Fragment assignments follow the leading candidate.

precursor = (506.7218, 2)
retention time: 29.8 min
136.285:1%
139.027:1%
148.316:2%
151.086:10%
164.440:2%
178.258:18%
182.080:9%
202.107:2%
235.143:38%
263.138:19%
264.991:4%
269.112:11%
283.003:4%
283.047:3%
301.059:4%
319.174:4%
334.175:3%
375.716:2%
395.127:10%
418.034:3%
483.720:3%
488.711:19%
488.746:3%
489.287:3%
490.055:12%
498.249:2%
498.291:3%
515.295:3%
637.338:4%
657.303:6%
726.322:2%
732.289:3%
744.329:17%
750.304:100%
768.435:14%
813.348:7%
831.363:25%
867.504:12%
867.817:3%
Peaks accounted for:
y1 182.080
y2 269.112
y7 750.304
b2 263.138
b3 334.175
b6 657.303
b7 744.329
b8 831.363
y7-18 732.289
b7-18 726.322
b8-18 813.348
a2 235.143
Sequences that fit:
- YVADHASSY (99%)
Modifications: none; Precursor mass error: -0.7 ppm; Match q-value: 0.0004; Protein: KICSTOR complex protein SZT2 (SZT2, Q5T011)

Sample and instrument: Species of origin: Homo sapiens. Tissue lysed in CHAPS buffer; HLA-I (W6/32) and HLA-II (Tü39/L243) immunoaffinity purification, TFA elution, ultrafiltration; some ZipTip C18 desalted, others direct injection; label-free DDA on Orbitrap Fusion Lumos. The sample: material: brain tumor tissue; clinical group: medulloblastoma; extract: HLA class I immunoprecipitation (W6/32). No protease was added before measurement. Recorded with CID fragmentation (instrument: Orbitrap Fusion Lumos).